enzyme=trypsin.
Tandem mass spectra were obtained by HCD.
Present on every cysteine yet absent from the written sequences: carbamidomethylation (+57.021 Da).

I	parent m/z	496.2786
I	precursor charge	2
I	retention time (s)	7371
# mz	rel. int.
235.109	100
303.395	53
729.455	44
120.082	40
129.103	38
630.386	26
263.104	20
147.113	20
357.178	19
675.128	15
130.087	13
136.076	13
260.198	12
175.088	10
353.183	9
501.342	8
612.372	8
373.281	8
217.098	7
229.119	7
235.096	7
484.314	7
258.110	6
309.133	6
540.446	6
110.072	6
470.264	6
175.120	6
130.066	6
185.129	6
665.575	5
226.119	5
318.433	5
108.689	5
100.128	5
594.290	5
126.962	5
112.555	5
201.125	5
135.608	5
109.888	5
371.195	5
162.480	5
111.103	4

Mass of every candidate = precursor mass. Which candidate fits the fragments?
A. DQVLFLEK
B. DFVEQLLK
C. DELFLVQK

B, i.e. DFVEQLLK.

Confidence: 0.99
Peaks accounted for:
120.082 → immonium F
129.103 → y1-H2O
130.087 → y1-NH3
147.113 → y1
201.125 → VE-CO internal
229.119 → VE internal
235.109 → a2
258.110 → EQ internal
260.198 → y2
263.104 → b2
353.183 → EQL-H2O internal
357.178 → VEQ internal
371.195 → EQL internal
373.281 → y3
470.264 → VEQL internal
484.314 → y4-NH3
501.342 → y4
612.372 → y5-H2O
630.386 → y5
729.455 → y6